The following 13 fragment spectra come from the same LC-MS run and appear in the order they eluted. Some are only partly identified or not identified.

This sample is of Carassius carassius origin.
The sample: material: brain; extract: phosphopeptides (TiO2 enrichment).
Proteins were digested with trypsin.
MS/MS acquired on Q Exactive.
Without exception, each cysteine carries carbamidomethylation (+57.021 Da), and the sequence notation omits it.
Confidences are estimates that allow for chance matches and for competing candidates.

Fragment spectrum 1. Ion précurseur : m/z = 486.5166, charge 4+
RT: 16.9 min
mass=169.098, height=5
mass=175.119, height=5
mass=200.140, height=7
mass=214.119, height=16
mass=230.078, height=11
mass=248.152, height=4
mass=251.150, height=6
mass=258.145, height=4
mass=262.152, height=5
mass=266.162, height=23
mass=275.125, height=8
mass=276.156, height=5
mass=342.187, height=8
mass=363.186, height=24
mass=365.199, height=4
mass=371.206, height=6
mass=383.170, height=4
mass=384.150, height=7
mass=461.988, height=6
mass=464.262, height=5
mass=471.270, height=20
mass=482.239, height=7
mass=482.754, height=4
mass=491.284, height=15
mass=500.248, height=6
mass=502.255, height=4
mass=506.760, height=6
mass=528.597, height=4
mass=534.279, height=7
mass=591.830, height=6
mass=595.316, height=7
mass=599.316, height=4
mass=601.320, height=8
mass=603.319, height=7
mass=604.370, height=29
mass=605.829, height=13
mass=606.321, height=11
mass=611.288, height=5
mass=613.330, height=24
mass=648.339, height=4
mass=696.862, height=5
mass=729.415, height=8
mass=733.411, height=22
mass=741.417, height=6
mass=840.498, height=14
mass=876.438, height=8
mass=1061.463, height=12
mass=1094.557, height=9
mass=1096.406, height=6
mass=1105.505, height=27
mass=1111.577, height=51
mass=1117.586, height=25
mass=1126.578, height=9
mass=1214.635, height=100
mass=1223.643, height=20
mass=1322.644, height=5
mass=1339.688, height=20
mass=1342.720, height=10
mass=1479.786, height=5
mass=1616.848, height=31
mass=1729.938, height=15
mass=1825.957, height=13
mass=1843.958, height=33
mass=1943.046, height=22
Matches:
1. VNIHHKPGGGNVEIKSEK (99%)
Mods: none | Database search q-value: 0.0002
Marked peaks: b2 = 214.119, internal IH = 251.150, y2-H2O = 258.145, internal HK = 266.162, internal HH = 275.125, y2 = 276.156, y3 = 363.186, internal PGGGN = 383.170, b4 = 464.262, internal PGGGNV = 482.239, y4 = 491.284, internal NIHH = 502.255, y12-NH3(2+) = 599.316, b5 = 601.320, y5 = 604.370, b12(2+) = 605.829, b6 = 729.415, y6 = 733.411, b11-NH3 = 1094.557, b11 = 1111.577, y11 = 1117.586, y12 = 1214.635, b13 = 1339.688, y13 = 1342.720, y14 = 1479.786, y15 = 1616.848, y16 = 1729.938, y17-H2O = 1825.957, y17 = 1843.958, precursor = 1943.046

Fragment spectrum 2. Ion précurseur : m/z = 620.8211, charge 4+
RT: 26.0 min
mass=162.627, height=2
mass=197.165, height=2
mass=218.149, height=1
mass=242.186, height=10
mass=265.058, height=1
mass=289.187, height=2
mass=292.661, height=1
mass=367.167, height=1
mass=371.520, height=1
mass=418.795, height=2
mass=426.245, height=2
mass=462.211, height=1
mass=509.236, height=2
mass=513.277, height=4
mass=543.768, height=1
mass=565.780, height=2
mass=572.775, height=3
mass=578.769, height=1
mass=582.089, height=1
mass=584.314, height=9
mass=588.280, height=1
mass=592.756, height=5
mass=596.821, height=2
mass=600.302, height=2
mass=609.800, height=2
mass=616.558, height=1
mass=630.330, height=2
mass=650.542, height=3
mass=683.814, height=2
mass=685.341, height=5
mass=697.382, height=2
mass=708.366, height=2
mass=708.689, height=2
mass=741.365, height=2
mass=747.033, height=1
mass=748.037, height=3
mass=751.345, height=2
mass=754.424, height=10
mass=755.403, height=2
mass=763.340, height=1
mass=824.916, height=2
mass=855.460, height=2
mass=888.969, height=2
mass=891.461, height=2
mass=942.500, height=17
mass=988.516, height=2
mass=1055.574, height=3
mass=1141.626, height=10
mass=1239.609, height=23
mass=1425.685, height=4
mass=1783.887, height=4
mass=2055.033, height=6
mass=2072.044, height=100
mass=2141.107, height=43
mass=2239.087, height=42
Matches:
1. LKPS(ph)PTKQQAEHLSTGLASHAAK (95%)
Mods: phosphorylation on S4
Marked peaks: y2 = 218.149, b2 = 242.186, internal PS(ph) = 265.058, y3 = 289.187, y6(2+) = 292.661, y4 = 426.245, y5 = 513.277, y6 = 584.314, y12(2+) = 596.821, precursor-NH3(4+) = 616.558, y21(3+) = 747.033, y8 = 754.424, y16(2+) = 824.916, y9 = 855.460, y17(2+) = 888.969, y10 = 942.500, y11 = 1055.574, b12 = 1425.685, b16 = 1783.887, b19 = 2055.033, y21-H3PO4 = 2141.107, y21 = 2239.087

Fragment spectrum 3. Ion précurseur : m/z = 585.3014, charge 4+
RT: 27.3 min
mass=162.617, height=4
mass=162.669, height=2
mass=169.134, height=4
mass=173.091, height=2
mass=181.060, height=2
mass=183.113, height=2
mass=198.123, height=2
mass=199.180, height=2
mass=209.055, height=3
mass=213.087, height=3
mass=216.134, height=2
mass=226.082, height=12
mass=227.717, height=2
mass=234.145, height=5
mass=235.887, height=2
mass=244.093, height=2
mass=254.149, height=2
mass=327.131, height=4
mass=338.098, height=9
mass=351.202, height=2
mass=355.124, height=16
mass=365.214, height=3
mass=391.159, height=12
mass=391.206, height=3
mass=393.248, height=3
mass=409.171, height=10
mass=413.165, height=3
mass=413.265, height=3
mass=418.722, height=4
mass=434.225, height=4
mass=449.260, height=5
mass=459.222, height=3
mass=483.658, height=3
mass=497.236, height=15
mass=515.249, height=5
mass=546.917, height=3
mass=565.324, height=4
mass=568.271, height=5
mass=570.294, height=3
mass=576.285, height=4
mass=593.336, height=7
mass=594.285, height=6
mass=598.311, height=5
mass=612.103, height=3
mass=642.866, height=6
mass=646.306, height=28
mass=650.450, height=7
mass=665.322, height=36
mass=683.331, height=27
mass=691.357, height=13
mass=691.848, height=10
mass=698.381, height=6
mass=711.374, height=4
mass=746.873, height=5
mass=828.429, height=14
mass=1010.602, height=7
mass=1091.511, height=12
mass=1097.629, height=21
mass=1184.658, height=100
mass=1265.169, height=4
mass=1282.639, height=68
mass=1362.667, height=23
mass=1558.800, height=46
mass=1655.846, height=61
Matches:
1. EAAKDPAPPVATVTESKPDAESK (90%)
Mods: none | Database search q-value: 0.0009
Marked peaks: a2 = 173.091, internal DP = 213.087, y2-H2O = 216.134, y2 = 234.145, internal PDAE = 413.165, y4 = 434.225, b5-H2O = 497.236, b5 = 515.249, b6-H2O = 594.285, y6 = 646.306, b7-H2O = 665.322, b7 = 683.331, y16(2+) = 828.429, y10 = 1091.511, y13 = 1362.667, y15 = 1558.800, y16 = 1655.846

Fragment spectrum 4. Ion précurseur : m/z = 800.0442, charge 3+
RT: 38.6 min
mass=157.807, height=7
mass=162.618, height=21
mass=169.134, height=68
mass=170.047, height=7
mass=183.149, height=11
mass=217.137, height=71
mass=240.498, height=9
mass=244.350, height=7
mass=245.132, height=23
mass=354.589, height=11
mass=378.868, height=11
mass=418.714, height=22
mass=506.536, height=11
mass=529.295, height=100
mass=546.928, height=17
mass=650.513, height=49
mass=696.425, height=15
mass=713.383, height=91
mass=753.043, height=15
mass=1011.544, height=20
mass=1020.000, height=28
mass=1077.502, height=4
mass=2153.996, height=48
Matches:
1. IMSSTQDKTQTSPIS(ph)PSPPTSK (35%)
2. IMSSTQDKTQTS(ph)PISPSPPTSK (15%)
3. anything else (50%)
Too few site-determining ions to place the modification firmly.
Marked peaks, taking the likeliest candidate: a2 = 217.137, b2 = 245.132, y5 = 529.295, y7 = 713.383, y20(2+) = 1077.502, y20 = 2153.996

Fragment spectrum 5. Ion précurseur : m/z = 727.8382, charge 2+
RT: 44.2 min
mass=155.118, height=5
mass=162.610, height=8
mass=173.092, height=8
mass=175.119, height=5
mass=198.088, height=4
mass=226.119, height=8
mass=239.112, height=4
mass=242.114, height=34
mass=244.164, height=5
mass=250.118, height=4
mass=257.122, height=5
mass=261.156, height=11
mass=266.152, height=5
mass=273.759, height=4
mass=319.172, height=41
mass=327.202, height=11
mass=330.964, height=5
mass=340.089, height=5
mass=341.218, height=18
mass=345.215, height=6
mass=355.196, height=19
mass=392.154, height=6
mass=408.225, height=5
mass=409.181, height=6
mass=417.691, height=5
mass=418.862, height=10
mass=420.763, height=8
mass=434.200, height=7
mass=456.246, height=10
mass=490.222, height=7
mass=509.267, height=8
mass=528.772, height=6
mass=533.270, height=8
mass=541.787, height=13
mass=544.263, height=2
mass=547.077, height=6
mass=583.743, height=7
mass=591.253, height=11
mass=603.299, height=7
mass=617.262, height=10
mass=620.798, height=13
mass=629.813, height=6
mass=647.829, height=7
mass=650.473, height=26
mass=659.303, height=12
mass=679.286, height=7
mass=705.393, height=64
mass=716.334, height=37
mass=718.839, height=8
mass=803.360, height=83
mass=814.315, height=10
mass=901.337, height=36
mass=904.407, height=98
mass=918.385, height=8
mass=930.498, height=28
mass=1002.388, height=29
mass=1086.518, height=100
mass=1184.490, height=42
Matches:
1. QQTS(ph)PQPVTFNK (75%)
2. QQT(ph)SPQPVTFNK (15%)
Too few site-determining ions to place the modification firmly.
Marked peaks, taking the likeliest candidate: b2-H2O = 239.112, b2 = 257.122, y2 = 261.156, y3 = 408.225, y4 = 509.267, y6 = 705.393, precursor-H2O(2+) = 718.839, y8 = 930.498

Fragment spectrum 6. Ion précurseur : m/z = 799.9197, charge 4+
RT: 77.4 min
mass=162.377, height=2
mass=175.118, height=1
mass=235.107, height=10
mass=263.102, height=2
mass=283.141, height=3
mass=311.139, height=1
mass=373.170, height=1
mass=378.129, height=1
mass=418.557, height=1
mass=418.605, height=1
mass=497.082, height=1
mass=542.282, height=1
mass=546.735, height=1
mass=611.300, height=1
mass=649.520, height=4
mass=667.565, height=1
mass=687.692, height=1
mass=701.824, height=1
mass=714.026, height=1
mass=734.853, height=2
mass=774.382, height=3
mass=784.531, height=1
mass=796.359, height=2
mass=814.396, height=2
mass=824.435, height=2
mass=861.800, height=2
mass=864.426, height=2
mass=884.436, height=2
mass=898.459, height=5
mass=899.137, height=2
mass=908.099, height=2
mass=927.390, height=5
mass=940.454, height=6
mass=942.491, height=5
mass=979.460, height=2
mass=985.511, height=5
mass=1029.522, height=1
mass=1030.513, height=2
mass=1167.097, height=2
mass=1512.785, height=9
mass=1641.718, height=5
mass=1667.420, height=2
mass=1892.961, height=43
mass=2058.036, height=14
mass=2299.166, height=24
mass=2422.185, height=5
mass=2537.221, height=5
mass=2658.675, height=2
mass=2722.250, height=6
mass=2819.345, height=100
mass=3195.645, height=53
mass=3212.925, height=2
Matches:
1. DKELQIHFKPGHVELVQDEVYTPYRR (60%)
2. anything else (40%)
Marked peaks: y1 = 175.118, b3 = 373.170, y8(2+) = 542.282, y17(2+) = 1029.522, y19(2+) = 1167.097, b13-NH3 = 1512.785, y17 = 2058.036

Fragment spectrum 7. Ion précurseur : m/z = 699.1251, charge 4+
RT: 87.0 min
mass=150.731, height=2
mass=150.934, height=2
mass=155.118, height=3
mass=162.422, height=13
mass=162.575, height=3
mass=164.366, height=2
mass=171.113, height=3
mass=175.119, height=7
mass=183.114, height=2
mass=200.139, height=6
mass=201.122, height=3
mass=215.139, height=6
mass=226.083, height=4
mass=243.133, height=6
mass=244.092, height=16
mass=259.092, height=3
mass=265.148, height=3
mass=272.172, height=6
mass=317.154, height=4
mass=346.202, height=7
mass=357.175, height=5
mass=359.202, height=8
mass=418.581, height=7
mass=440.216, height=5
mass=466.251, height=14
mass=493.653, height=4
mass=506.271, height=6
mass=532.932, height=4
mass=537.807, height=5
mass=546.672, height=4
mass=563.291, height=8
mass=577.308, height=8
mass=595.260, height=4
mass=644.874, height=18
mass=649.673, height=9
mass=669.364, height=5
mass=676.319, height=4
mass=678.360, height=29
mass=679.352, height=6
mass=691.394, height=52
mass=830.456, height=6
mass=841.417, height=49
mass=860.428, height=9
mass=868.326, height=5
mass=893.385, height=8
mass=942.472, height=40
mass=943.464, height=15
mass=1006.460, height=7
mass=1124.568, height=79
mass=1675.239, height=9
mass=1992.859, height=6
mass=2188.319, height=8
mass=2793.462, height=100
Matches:
1. LEEKYDDLKEEITLAVNVPKPGHR (90%)
Mods: none | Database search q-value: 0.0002
Marked peaks: y1 = 175.119, a2 = 215.139, b2 = 243.133, y6(2+) = 346.202, y4 = 466.251, y10(2+) = 537.807, y5-NH3 = 577.308, y12(2+) = 644.874, y6 = 691.394, y15(2+) = 830.456, b14(2+) = 860.428, b7 = 893.385, b8 = 1006.460, precursor = 2793.462

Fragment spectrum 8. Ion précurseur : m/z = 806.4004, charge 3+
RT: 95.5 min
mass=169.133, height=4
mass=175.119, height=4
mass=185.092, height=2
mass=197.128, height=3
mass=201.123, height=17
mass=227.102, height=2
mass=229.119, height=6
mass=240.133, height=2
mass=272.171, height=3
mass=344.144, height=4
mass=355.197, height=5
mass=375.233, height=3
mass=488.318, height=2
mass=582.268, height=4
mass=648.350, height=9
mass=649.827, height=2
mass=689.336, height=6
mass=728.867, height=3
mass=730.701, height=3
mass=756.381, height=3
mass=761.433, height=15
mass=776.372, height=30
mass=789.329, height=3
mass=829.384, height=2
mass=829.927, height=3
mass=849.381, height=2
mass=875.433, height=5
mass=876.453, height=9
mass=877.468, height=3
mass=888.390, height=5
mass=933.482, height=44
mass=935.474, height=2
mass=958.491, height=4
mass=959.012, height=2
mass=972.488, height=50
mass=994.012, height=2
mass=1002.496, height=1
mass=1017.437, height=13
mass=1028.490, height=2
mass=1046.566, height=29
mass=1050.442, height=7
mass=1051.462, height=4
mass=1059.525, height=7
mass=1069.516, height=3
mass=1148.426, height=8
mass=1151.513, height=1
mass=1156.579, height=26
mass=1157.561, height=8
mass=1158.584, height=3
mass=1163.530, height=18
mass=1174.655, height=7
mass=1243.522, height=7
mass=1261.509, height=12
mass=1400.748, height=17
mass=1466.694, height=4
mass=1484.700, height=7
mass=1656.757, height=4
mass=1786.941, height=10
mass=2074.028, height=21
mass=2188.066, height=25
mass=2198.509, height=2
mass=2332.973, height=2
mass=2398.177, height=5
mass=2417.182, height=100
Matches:
1. DLDSAEKEEPEKLGDICISLR (99%)
Mods: only the fixed ones | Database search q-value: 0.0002
Marked peaks: y1 = 175.119, a2 = 201.123, b2 = 229.119, b3 = 344.144, internal PEK = 355.197, y3 = 375.233, y4 = 488.318, y5 = 648.350, y6 = 761.433, y14(2+) = 829.927, y7 = 876.453, b8 = 888.390, y8 = 933.482, y16(2+) = 958.491, y17(2+) = 994.012, b9 = 1017.437, y9 = 1046.566, y10 = 1174.655, b11 = 1243.522, y12 = 1400.748, b13-H2O = 1466.694, b13 = 1484.700, b15 = 1656.757, y15 = 1786.941, y18 = 2074.028, precursor = 2417.182

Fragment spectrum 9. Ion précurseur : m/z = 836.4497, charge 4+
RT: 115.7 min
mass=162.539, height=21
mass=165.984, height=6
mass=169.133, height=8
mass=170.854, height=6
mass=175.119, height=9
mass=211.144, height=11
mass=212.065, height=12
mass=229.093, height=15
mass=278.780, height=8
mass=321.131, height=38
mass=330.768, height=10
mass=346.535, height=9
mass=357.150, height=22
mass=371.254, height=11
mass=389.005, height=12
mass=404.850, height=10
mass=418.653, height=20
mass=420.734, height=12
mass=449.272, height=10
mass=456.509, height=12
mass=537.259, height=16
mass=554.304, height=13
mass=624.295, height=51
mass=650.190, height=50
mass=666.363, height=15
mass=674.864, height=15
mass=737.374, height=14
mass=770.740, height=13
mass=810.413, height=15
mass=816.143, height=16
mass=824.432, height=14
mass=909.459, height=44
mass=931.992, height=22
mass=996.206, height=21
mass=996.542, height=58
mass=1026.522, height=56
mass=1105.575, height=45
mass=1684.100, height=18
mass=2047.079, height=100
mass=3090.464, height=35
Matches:
1. NNQPLVDDGKTIIITSAITKDPVTALSSTSSR (90%)
Mods: none | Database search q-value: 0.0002
Marked peaks: y1 = 175.119, b2-NH3 = 212.065, b2 = 229.093, b3 = 357.150, y5 = 537.259, y6 = 624.295, b6 = 666.363, y13(2+) = 674.864, y7 = 737.374, y9 = 909.459, y29(3+) = 996.206, y29(3+) M+1 = 996.542, y11 = 1105.575

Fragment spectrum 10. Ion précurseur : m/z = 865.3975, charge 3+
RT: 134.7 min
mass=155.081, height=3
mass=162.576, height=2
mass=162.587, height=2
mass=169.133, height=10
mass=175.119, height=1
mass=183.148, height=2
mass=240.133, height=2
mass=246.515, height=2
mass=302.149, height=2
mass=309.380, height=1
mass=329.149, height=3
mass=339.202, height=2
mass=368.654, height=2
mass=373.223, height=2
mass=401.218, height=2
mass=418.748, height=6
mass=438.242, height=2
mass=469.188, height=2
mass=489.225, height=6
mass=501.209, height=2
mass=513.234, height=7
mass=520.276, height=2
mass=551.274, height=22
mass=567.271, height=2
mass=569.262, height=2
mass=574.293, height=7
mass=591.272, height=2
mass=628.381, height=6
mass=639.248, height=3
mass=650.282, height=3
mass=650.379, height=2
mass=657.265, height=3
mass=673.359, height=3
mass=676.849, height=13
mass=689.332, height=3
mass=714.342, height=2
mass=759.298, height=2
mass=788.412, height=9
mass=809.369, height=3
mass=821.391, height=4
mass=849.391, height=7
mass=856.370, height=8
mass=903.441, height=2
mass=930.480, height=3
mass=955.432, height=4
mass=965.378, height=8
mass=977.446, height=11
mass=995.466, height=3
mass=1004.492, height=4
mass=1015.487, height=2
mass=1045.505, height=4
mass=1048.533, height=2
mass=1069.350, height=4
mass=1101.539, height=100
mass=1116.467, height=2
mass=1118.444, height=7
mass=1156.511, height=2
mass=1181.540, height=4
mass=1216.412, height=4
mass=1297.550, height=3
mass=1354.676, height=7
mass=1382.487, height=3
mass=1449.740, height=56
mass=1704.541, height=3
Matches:
1. FHDTSS(ph)PLQFGPVPTDCPWVVK (75%)
2. FHDTS(ph)SPLQFGPVPTDCPWVVK (25%)
Too few site-determining ions to place the modification firmly.
Marked peaks, taking the likeliest candidate: internal GP = 155.081, internal FGP = 302.149, internal PLQ = 339.202, internal FGPV = 401.218, b4 = 501.209, y9(2+) = 551.274, y5 = 628.381, b6-H3PO4 = 657.265, y6 = 788.412, y7 = 903.441, b8 = 965.378, b9-H3PO4 = 995.466, y8 = 1004.492, y9 = 1101.539, b19-H2O(2+) = 1116.467, y12 = 1354.676

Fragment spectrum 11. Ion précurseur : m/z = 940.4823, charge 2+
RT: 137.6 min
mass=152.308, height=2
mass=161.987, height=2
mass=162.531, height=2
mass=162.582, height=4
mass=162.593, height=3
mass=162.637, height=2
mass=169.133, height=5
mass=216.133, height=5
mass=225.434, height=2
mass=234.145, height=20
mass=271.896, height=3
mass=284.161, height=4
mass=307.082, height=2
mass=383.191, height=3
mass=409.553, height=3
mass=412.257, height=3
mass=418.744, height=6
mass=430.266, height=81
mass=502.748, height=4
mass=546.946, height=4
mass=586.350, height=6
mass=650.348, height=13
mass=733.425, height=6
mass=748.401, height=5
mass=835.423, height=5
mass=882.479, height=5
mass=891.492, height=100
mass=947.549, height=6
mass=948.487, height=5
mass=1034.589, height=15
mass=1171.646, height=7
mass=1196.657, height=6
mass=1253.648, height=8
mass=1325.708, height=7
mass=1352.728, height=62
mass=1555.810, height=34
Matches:
1. ILS(ph)DVTHSTIFGVPVSK (75%)
2. ILSDVT(ph)HSTIFGVPVSK (20%)
Too few site-determining ions to place the modification firmly.
Marked peaks, taking the likeliest candidate: y2-H2O = 216.133, y2 = 234.145, internal PVS = 284.161, y4-H2O = 412.257, y4 = 430.266, y6 = 586.350, y7 = 733.425, b7-H3PO4 = 748.401, b8-H3PO4 = 835.423, precursor-H3PO4(2+) = 891.492, y9 = 947.549, y10 = 1034.589, y11 = 1171.646, b12-H3PO4 = 1253.648, b13-H3PO4 = 1352.728, y15-H3PO4 = 1555.810

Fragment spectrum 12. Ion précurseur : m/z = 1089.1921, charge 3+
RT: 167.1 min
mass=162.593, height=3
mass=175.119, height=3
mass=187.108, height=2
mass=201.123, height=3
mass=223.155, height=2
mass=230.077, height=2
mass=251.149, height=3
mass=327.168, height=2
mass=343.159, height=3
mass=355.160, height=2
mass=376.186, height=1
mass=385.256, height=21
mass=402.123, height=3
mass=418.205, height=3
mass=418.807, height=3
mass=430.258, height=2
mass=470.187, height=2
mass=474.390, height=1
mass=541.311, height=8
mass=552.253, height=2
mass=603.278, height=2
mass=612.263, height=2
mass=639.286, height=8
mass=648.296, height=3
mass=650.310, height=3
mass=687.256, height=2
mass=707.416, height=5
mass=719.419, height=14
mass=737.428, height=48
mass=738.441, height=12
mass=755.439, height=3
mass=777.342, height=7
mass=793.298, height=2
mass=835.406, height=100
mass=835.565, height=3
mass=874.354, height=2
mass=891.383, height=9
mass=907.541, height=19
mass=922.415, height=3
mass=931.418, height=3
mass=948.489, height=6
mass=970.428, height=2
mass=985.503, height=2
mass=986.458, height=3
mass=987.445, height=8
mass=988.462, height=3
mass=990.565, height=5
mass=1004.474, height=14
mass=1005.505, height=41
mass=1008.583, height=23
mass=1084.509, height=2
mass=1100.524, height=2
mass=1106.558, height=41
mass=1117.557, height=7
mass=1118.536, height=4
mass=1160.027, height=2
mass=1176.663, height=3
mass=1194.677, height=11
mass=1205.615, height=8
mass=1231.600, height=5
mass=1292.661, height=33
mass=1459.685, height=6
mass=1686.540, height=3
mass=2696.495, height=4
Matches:
1. LDFSGQENLLNDLNDDGISVTGLPVSS(ph)PLR (98%)
Mods: phosphorylation on S27 | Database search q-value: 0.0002
Marked peaks: y1 = 175.119, internal SV = 187.108, a2 = 201.123, internal ND = 230.077, internal LND = 343.159, b3 = 376.186, y3 = 385.256, internal NDDG = 402.123, y7(2+) = 418.205, y5-H3PO4 = 541.311, y4 = 552.253, y5 = 639.286, b6 = 648.296, y7-H3PO4 = 737.428, b7 = 777.342, y7 = 835.406, b8-NH3 = 874.354, b8 = 891.383, y9-H3PO4 = 907.541, y8 = 948.489, b9-H2O = 986.458, b9-NH3 = 987.445, b9 = 1004.474, y9 = 1005.505, y10-H3PO4 = 1008.583, b10-NH3 = 1100.524, y10 = 1106.558, b10 = 1117.557, y12-H3PO4 = 1194.677, y11 = 1205.615, b11 = 1231.600, y12 = 1292.661, b13 = 1459.685

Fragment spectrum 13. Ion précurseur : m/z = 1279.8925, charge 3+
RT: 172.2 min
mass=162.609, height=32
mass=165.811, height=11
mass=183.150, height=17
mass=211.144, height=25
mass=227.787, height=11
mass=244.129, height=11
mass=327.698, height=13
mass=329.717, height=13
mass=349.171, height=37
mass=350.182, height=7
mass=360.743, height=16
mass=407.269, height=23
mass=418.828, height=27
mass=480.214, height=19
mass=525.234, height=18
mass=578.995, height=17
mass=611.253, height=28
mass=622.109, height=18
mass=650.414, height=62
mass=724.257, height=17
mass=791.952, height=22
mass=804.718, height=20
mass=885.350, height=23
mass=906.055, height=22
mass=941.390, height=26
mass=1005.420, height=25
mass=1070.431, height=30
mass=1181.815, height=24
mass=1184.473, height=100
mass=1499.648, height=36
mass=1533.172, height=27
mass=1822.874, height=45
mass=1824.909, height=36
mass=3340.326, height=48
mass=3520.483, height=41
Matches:
1. DGSPSVEGSS(ph)PGEWSEALYPLLTTLNECVAMMSDK (35%)
2. DGS(ph)PSVEGSSPGEWSEALYPLLTTLNECVAMMSDK (20%)
3. DGSPS(ph)VEGSSPGEWSEALYPLLTTLNECVAMMSDK (10%)
4. DGSPSVEGS(ph)SPGEWSEALYPLLTTLNECVAMMSDK (10%)
5. anything else (25%)
Too few site-determining ions to place the modification firmly.
Marked peaks, taking the likeliest candidate: y2-H2O = 244.129, y3 = 349.171, y4 = 480.214, b6-H2O = 525.234, y5 = 611.253, b10-H3PO4 = 885.350, y8 = 941.390, y9 = 1070.431, y10 = 1184.473, y13 = 1499.648, y16 = 1822.874